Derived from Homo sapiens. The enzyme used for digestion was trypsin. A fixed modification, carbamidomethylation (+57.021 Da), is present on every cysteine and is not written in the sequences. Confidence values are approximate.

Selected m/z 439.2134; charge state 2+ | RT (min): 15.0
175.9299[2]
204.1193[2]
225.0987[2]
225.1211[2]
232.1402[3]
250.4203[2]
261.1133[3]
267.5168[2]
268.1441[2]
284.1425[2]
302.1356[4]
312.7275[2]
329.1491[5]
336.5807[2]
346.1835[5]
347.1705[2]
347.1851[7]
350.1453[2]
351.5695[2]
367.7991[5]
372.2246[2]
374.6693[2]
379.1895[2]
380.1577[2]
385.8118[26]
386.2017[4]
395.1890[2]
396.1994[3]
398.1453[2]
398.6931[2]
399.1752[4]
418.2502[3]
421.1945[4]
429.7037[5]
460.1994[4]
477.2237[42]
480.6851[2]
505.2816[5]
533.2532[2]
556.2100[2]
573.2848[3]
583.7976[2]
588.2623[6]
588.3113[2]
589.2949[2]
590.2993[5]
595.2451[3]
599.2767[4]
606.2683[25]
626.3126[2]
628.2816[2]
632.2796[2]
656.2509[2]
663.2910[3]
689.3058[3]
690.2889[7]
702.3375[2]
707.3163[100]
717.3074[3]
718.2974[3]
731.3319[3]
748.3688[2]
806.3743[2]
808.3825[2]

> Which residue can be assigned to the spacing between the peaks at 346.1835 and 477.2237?
The gap comes to 131.0402. The residue that fits is methionine (M), residue mass 131.0405.

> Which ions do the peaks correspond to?
232.1402: y2, 346.1835: y3, 477.2237: y4, 606.2683: y5, 707.3163: y6, 806.3743: y7, 460.1994: y4-NH3, 588.2623: y5-H2O, 689.3058: y6-H2O, 690.2889: y6-NH3, 628.2816: b6-H2O

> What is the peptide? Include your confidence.
AVTEMNGR (99%)